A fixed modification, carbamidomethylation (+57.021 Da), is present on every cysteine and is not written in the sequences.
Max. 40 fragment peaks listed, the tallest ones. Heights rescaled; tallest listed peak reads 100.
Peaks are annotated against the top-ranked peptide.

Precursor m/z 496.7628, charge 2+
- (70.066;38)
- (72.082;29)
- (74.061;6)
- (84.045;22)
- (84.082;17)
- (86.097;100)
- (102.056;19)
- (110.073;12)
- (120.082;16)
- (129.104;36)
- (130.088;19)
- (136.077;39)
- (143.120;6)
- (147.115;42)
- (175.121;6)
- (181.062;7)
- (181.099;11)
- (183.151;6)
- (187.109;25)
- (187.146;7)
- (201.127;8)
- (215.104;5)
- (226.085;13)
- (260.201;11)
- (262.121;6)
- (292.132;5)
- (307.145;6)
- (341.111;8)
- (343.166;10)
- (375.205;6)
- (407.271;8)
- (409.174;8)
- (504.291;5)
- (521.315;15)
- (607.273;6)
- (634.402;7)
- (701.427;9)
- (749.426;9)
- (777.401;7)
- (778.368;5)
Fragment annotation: y1 +K at 147.115 | y2 +I at 260.201 | y3 +F at 407.271 | y4 +N at 521.315 | y5 +L at 634.402 | y6 +D at 749.426 | y1-H2O at 129.104 | y1-NH3 at 130.088 | y4-NH3 at 504.291 | b2-H2O at 226.085 | b3-H2O at 341.111 | a1 at 102.056 | int. NF at 262.121 | int. NDL at 343.166 | int. LNF at 375.205 | imm(E-H2O) at 84.045 | imm(K-NH3) at 84.082 | imm(L/I) at 86.097 | imm(F) at 120.082
Candidates:
1. ENDLNFIK [very high]
Formula: C44H69N11O15; Monoisotopic mass: 991.4975 Da; Explained intensity: 60%; Protein: Elongation factor 2 (EEF2, P13639); Species: Homo sapiens; Precursor neutral mass: 991.511 Da; Termini: one end was not made by the enzyme

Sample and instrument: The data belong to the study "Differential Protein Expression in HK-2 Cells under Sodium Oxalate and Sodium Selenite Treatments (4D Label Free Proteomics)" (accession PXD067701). The sample was taken from Homo sapiens. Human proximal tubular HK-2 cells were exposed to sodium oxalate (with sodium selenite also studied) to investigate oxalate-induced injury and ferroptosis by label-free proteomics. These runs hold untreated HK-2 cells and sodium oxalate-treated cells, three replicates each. Recorded for this sample: strain: HK-2; material: cells; treatment: sodium oxalate. Cleaved with trypsin. Instrument: Q Exactive; fragmentation: HCD.